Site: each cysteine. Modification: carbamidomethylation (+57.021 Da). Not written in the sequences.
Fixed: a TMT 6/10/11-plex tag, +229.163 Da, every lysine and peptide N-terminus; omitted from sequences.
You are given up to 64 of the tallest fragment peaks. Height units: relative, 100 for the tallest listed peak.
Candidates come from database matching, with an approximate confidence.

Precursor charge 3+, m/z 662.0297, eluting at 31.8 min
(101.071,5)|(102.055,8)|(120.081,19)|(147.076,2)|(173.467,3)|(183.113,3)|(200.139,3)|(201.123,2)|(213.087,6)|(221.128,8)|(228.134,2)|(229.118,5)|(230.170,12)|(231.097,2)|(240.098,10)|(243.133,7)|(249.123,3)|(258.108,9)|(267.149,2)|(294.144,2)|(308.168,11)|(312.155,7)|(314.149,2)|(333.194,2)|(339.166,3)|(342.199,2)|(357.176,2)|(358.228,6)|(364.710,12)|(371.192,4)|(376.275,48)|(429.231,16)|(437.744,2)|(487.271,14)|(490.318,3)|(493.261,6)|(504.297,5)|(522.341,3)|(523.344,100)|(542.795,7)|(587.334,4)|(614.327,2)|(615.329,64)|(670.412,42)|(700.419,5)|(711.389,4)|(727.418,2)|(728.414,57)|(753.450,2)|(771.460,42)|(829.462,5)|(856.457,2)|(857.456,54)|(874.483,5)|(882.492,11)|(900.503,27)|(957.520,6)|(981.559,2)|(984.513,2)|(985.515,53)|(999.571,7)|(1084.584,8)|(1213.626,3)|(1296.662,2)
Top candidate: QEQLEQVETFFK
How sure: 99%
Elemental formula: C85[13C]8H144N18[15N]2O27; Monoisotopic mass: 1983.0719 Da; Bond coverage: 11 of 11; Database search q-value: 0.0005; Source protein: Aminopeptidase (CTHT_0067310, G0SGR7); Observed mass: 1983.067 Da
Peaks accounted for:
(101.071,5) imm. Q|(102.055,8) imm. E|(120.081,19) imm. F|(147.076,2) none|(173.467,3) none|(183.113,3) none|(200.139,3) int. QV-CO|(201.123,2) int. VE-CO|(213.087,6) int. ET-H2O|(221.128,8) int. TF-CO|(228.134,2) int. QV|(229.118,5) int. VE|(230.170,12) cleaved tag|(231.097,2) int. ET|(240.098,10) int. EQ-H2O|(243.133,7) int. LE|(249.123,3) int. TF|(258.108,9) int. EQ|(267.149,2) none|(294.144,2) none|(308.168,11) none|(312.155,7) none|(314.149,2) none|(333.194,2) none|(339.166,3) int. EQV-H2O|(342.199,2) none|(357.176,2) int. EQV|(358.228,6) b1+|(364.710,12) none|(371.192,4) int. EQL|(376.275,48) y1+|(429.231,16) none|(437.744,2) none|(487.271,14) b2+|(490.318,3) none|(493.261,6) none|(504.297,5) none|(522.341,3) none|(523.344,100) y2+|(542.795,7) none|(587.334,4) a3+|(614.327,2) none|(615.329,64) b3+|(670.412,42) y3+|(700.419,5) a4+|(711.389,4) b4-NH3+|(727.418,2) none|(728.414,57) b4+|(753.450,2) y4-H2O+|(771.460,42) y4+|(829.462,5) a5+|(856.457,2) none|(857.456,54) b5+|(874.483,5) none|(882.492,11) y5-H2O+|(900.503,27) y5+|(957.520,6) a6+|(981.559,2) y6-H2O+|(984.513,2) none|(985.515,53) b6+|(999.571,7) y6+|(1084.584,8) b7+|(1213.626,3) b8+|(1296.662,2) b9-H2O+

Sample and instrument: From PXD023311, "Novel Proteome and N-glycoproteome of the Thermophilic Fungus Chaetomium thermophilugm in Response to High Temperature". The analysed material came from Thermochaetoides thermophila. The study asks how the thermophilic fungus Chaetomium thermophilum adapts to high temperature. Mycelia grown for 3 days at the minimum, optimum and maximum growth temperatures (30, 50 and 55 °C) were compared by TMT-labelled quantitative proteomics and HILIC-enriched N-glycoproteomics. The sample: strain: CGMCC 3.17990; material: mycelium; medium: CCM medium; time: 3 days growth; temperature: 30, 50 and 55 °C mixed in one TMT set; fraction: 16. For digestion, trypsin was used. How were the spectra acquired? On Q Exactive Plus, using HCD.